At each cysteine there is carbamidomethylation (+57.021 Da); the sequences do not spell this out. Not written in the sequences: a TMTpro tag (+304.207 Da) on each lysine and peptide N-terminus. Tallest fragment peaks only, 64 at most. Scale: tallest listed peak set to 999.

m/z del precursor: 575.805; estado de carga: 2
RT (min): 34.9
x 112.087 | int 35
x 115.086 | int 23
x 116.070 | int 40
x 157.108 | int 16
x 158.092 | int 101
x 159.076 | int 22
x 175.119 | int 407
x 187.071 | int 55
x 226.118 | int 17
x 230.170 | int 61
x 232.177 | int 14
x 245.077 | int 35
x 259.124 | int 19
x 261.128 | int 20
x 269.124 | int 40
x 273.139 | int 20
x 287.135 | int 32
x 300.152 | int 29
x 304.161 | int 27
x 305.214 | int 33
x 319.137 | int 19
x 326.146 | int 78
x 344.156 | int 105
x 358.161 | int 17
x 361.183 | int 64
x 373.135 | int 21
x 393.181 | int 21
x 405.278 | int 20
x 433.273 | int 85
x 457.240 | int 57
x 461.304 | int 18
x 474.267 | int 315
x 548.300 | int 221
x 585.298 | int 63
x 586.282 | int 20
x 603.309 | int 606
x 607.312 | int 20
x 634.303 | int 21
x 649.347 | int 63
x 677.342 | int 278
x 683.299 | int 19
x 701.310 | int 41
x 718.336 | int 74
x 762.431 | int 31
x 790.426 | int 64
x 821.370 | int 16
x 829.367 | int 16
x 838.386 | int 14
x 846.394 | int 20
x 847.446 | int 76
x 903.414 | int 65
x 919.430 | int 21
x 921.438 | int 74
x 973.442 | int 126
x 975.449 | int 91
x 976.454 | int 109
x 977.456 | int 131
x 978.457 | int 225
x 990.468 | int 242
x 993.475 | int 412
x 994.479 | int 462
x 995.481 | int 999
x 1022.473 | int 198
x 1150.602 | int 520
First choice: QDELGER
ID confidence: almost certain
Runners-up: nothing close
Mods: only the fixed ones
Elemental formula: C41[13C]7H80N12[15N]2O18
Calculated mass: 1149.5951 Da
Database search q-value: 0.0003
Protein match: Splicing factor 3B subunit 3 (Sf3b3, Q921M3)
Location: 651-657
Order taken from the database: none
Matched peaks:
- 175.119: y1
- 304.161: y2
- 361.183: y3
- 474.267: y4
- 603.309: y5
- 718.336: y6
- 433.273: b1
- 548.300: b2
- 677.342: b3
- 790.426: b4
- 847.446: b5
- 157.108: y1-H2O
- 158.092: y1-NH3
- 287.135: y2-NH3
- 344.156: y3-NH3
- 457.240: y4-NH3
- 585.298: y5-H2O
- 586.282: y5-NH3
- 701.310: y6-NH3
- 405.278: a1
- 649.347: a3
- 762.431: a4
- 1150.602: precursor
- 300.152: internal ELG
- 358.161: internal DEL
- 112.087: imm(R-NH3)
- 305.214: whole tag

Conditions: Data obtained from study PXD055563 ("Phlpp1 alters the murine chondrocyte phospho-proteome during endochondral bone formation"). Species of origin: Mus musculus. Conditions of this sample: material: chondrocytes; extract: total protein (unenriched); fraction: 05. Proteins were digested with trypsin. Recorded on Orbitrap Fusion Lumos.